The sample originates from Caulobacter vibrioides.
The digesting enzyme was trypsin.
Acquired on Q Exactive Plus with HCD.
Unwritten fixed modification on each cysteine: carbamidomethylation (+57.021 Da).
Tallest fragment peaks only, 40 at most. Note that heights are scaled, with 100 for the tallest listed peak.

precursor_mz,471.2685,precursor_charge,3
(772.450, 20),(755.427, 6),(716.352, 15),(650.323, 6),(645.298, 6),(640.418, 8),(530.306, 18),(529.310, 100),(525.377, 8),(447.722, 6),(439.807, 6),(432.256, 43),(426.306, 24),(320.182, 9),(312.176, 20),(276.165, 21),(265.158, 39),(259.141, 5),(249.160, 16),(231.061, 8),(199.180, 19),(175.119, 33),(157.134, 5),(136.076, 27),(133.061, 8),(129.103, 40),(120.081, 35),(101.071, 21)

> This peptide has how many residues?
13 amino acid residues.

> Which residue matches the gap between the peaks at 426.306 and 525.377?
Taking the difference yields 99.071, in agreement with valine (V), residue mass 99.068.

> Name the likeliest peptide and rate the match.
KLAIVDDQPGVTR
Est. probability: 99%

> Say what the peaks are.
101.071 Q immonium, 175.119 y1+, 231.061 int(DD), 259.141 y2-NH3+, 265.158 y5++, 276.165 y2+, 320.182 y6-H2O++, 426.306 b4+, 432.256 y4+, 525.377 b5+, 529.310 y5+, 755.427 b7+

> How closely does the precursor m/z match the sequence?
The theoretical m/z is 471.2683, which gives an error of +0.4 ppm.